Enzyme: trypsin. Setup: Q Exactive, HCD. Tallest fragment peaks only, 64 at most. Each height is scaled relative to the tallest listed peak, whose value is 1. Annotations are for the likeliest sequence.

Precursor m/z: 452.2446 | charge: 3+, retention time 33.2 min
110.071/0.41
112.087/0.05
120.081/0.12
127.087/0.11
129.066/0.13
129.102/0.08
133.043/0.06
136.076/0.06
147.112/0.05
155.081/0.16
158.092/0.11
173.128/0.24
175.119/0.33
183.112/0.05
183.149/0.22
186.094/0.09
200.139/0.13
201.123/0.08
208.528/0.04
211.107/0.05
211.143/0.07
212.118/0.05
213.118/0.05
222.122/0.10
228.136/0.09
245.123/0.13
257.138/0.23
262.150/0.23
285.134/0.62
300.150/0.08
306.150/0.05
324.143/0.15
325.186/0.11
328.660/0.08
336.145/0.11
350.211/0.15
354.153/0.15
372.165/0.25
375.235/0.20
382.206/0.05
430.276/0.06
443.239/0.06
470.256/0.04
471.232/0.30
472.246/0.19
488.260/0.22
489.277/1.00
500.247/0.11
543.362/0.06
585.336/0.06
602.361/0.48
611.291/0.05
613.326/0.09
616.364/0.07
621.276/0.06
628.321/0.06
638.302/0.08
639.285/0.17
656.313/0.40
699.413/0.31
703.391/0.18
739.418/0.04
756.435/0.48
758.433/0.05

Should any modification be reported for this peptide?
Negative.

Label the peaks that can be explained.
- y1, 175.119
- y2, 262.150
- y3, 375.235
- y4, 489.277
- y5, 602.361
- y6, 699.413
- y6++, 350.211
- y7, 756.435
- b2, 285.134
- b3, 372.165
- b4, 471.232
- b5++, 300.150
- b6, 656.313
- b6++, 328.660
- y1-NH3, 158.092
- y2-NH3, 245.123
- y4-NH3, 472.246
- y5-NH3, 585.336
- b3-H2O, 354.153
- b6-H2O, 638.302
- b6-NH3, 639.285
- a2, 257.138
- a4, 443.239
- a6, 628.321
- GP-CO internal, 127.087
- GP internal, 155.081
- IS-CO internal, 173.128
- IS-H2O internal, 183.112
- PL-CO internal, 183.149
- IS internal, 201.123
- PL internal, 211.143
- PLN internal, 325.186
- VQGP internal, 382.206
- immonium H, 110.071
- immonium R-NH3, 112.087
- immonium F, 120.081

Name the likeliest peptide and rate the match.
HFSVQGPLNISR
ID confidence: very strong
Close rivals: n/a